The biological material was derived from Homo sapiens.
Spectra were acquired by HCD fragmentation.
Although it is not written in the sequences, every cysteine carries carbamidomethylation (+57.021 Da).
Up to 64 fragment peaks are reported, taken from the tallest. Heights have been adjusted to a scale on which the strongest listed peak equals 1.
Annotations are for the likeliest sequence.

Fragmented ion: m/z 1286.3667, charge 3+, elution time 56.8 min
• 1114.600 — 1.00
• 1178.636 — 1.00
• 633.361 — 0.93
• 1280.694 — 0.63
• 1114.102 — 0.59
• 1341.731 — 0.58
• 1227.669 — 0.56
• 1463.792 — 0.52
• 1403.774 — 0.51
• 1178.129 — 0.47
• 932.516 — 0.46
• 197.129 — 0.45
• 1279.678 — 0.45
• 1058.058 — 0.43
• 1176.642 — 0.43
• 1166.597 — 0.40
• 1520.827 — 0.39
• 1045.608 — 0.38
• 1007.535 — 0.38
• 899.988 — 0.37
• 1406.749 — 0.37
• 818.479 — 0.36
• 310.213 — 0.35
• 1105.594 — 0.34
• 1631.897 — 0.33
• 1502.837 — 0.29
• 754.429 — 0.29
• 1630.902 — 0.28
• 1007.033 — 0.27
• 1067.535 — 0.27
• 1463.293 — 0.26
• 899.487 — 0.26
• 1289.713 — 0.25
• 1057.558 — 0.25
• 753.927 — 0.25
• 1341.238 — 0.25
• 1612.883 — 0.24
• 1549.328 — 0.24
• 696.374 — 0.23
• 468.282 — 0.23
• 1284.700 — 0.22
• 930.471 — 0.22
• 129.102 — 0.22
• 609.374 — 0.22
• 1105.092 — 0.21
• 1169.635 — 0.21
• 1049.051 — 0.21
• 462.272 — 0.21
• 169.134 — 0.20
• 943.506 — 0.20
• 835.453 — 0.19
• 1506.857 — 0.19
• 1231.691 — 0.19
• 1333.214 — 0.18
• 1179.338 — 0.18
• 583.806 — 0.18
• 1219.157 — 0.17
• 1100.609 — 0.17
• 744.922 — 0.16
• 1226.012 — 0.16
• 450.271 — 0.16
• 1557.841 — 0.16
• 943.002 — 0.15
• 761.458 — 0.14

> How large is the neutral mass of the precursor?
Multiplying (m/z − 1.00728) by 3 gives a neutral mass of 3856.078 Da.

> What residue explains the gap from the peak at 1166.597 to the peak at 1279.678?
Peak-to-peak difference 113.081; matches leucine or isoleucine (L/I), residue mass 113.084.

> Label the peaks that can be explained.
169.134 -> int PV-CO, 197.129 -> int PV, 310.213 -> int PVI, 462.272 -> b4, 468.282 -> int PVISA, 583.806 -> b10^2+, 633.361 -> y6, 696.374 -> b6, 744.922 -> b13-H2O^2+, 753.927 -> b13^2+, 754.429 -> b13^2+ M+1, 761.458 -> y7, 818.479 -> y8, 835.453 -> b14^2+, 899.487 -> b15^2+, 899.988 -> b15^2+ M+1, 930.471 -> b8, 932.516 -> y9, 943.002 -> b16^2+, 943.506 -> b16^2+ M+1, 1007.033 -> b17^2+, 1007.535 -> b17^2+ M+1, 1045.608 -> y10, 1049.051 -> b18-NH3^2+, 1057.558 -> b18^2+, 1058.058 -> b18^2+ M+1, 1067.535 -> b9, 1105.092 -> b19-H2O^2+, 1105.594 -> b19-NH3^2+, 1114.102 -> b19^2+, 1114.600 -> b19^2+ M+1, 1166.597 -> b10, 1176.642 -> y11, 1178.129 -> b20^2+, 1178.636 -> b20^2+ M+1, 1219.157 -> b21-NH3^2+, 1227.669 -> b21^2+, 1279.678 -> b11, 1280.694 -> parent-NH3^3+, 1284.700 -> b22^2+, 1289.713 -> y12, 1341.238 -> b23^2+, 1341.731 -> b23^2+ M+1, 1403.774 -> y13, 1406.749 -> b24^2+, 1463.293 -> b25^2+, 1463.792 -> b25^2+ M+1, 1502.837 -> y14, 1506.857 -> b13, 1612.883 -> b28^2+, 1630.902 -> y15, 1631.897 -> y15 M+1

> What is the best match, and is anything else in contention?
KGIYSFSFHVIKVYQSQTIQVNLMLNGKPVISAF, 99%

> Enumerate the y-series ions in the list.
y6, y7, y8, y9, y10, y11, y12, y13, y14 and y15.

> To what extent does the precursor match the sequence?
The calculated m/z is 1286.3656, so the error is +0.9 ppm.

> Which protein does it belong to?
Cerebellin-4 (CBLN4, Q9NTU7), residues 117 to 150.

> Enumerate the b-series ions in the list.
b4, b6, b8, b9, b10, b11, b13, b14, b15, b16, b17, b18, b19, b20, b21, b22, b23, b24, b25 and b28.